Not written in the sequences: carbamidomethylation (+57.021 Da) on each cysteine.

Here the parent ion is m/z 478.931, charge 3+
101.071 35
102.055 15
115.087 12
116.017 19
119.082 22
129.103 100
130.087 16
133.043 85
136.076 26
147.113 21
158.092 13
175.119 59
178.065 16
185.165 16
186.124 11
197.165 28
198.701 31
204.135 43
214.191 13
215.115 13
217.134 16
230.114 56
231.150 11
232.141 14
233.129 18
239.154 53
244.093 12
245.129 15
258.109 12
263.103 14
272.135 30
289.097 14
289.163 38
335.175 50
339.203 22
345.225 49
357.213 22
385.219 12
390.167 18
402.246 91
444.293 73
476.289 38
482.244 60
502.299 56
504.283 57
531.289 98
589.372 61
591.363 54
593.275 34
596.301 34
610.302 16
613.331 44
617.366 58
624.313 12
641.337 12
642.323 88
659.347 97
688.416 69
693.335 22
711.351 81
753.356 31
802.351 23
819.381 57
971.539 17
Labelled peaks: y4 444.293, y6 688.416, y1 175.119, b2 230.114, y5 591.363, y3 345.225, Q immonium 101.071, Y immonium 136.076, PYE internal 390.167, E immonium 102.055, y2 232.141, y1-17 158.092, y2-17 215.115
Peptide call: TQKPYEPFVLGR
Chance of being right: 0.99
Formula: C67H103N17O18
Calculated mass: 1433.7667 Da
Explained intensity: 21%
Source protein: tRNA uridine 5-carboxymethylaminomethyl modification enzyme MnmG (mnmG, A0A0B7H0N6)
Position in protein: 409-420
Further peaks fit a co-eluting peptide: KLNEQITQFMGK, 3+, precursor 479.59. Ions: y1 147.113, y2 204.135, y3 335.175, y4 482.244, y5 610.302, b5 613.331, y6 711.351

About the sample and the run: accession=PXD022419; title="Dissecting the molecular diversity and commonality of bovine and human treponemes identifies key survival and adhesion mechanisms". Conditions of this sample: organism: Treponema phagedenis; material: cell pellet. For digestion, trypsin was used. MS used: Q Exactive.